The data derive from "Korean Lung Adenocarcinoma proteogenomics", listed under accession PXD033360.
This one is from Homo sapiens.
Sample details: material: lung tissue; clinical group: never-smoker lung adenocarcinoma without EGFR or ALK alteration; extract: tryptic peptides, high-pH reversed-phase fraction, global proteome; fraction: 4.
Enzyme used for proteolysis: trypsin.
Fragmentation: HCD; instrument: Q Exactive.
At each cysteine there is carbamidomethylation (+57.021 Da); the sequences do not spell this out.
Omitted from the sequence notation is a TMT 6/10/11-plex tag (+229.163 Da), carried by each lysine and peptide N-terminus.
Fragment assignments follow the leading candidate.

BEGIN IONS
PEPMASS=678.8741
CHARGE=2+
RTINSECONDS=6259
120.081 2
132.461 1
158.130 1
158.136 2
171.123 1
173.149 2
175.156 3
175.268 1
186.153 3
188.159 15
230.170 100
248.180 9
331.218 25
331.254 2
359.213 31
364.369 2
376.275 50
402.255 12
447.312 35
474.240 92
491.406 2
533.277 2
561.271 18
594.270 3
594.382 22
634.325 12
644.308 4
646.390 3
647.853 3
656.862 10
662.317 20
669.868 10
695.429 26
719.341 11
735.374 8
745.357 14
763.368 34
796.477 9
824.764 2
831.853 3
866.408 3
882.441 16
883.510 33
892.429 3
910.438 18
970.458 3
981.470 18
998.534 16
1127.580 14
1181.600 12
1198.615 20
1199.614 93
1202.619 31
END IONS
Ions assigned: 120.081 is immonium F; 230.170 is tag ion; 331.218 is a1; 359.213 is b1; 376.275 is y1; 447.312 is y2; 474.240 is b2; 533.277 is a3; 561.271 is b3; 594.382 is y3; 634.325 is a4; 644.308 is b4-H2O; 662.317 is b4; 669.868 is precursor-H2O^2; 695.429 is y4; 735.374 is a5; 745.357 is b5-H2O; 763.368 is b5; 796.477 is y5; 882.441 is a6; 883.510 is y6; 892.429 is b6-H2O; 910.438 is b6; 981.470 is b7; 998.534 is y7
Peptide matches:
1. EDSTTFAK [0.99]
Molecular formula: C54[13C]8H99N11[15N]2O20; Theoretical neutral mass: 1355.7338 Da; Precursor error: -0.1 ppm; From protein: LIM domain only protein 7 (LMO7, Q8WWI1); Organism: Homo sapiens; Precursor neutral mass: 1355.734 Da